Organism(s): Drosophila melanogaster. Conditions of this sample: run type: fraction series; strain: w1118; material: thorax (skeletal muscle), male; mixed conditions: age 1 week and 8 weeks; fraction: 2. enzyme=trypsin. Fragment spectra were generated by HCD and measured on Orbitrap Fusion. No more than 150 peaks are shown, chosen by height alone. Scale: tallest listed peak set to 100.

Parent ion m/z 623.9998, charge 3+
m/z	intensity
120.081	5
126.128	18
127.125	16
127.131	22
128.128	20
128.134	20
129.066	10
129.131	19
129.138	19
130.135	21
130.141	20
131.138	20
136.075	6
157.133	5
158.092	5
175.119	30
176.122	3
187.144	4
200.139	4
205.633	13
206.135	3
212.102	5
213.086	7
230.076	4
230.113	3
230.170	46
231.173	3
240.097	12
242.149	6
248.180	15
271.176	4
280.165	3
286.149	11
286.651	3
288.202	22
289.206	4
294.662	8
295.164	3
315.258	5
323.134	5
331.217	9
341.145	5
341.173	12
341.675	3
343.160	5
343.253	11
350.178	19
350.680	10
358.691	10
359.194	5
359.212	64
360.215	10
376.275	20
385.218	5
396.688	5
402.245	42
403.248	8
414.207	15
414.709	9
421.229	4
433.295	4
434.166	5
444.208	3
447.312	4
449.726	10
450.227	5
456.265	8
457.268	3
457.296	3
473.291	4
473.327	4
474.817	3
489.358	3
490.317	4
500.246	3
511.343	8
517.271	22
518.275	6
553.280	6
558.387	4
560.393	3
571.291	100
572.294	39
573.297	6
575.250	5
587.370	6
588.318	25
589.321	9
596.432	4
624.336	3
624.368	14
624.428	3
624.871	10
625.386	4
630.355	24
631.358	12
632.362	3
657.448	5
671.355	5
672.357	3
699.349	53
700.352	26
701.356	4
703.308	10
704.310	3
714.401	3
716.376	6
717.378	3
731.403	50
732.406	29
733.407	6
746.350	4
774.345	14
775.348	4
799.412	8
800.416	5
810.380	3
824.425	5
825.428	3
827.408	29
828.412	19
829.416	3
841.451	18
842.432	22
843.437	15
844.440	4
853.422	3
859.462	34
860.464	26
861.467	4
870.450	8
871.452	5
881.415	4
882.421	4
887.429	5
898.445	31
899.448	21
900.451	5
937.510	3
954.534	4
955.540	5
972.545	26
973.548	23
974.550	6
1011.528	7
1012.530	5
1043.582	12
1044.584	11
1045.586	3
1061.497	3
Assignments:
175.12 y1+
288.20 y2+
402.25 y3+
517.27 y4+
630.36 y5+
731.40 y6+
859.46 y7+
972.55 y8+
1043.58 y9+
359.21 b1+
456.27 b2+
571.29 b3+
699.35 b4+
827.41 b5+
898.45 b6+
1011.53 b7+
158.09 y1-NH3+
271.18 y2-NH3+
385.22 y3-NH3+
500.25 y4-NH3+
841.45 y7-H2O+
842.43 y7-NH3+
421.23 y7-H2O++
954.53 y8-H2O+
553.28 b3-H2O+
810.38 b5-NH3+
881.42 b6-NH3+
331.22 a1+
671.36 a4+
799.41 a5+
870.45 a6+
212.10 internal QT-H2O
213.09 internal PD
230.08 internal DN
230.11 internal QT
242.15 internal LQ
341.15 internal PDQ
343.16 internal LDN
444.21 internal TLDN
230.17 intact tag
126.13 reporter
127.13 reporter
127.13 reporter
128.13 reporter
128.13 reporter
129.13 reporter
129.14 reporter
130.14 reporter
130.14 reporter
131.14 reporter
176.12 y1+ isotope
231.17 intact tag isotope
289.21 y2+ isotope
360.22 b1+ isotope
403.25 y3+ isotope
457.27 b2+ isotope
518.28 y4+ isotope
572.29 b3+ isotope
573.30 b3+ 2nd isotope
631.36 y5+ isotope
632.36 y5+ 2nd isotope
672.36 a4+ isotope
700.35 b4+ isotope
701.36 b4+ 2nd isotope
732.41 y6+ isotope
733.41 y6+ 2nd isotope
800.42 a5+ isotope
828.41 b5+ isotope
829.42 b5+ 2nd isotope
843.44 y7-NH3+ isotope
844.44 y7-NH3+ 2nd isotope
860.46 y7+ isotope
861.47 y7+ 2nd isotope
871.45 a6+ isotope
882.42 b6-NH3+ isotope
899.45 b6+ isotope
900.45 b6+ 2nd isotope
955.54 y8-H2O+ isotope
973.55 y8+ isotope
974.55 y8+ 2nd isotope
1012.53 b7+ isotope
1044.58 y9+ isotope
1045.59 y9+ 2nd isotope
Candidates, best first:
- (+229.16)-EPDQQALQTLDNIR	0.99
Calculated monoisotopic mass: 1868.9795 Da | Matched intensity: 74% | Backbone bonds with an ion: 13 of 13 | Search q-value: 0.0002 | Protein: Stretchin-Mlck, isoform U (Strn-Mlck, A0A0B4KG35) | Taxon: Drosophila melanogaster | Residues whose order the peaks leave open: none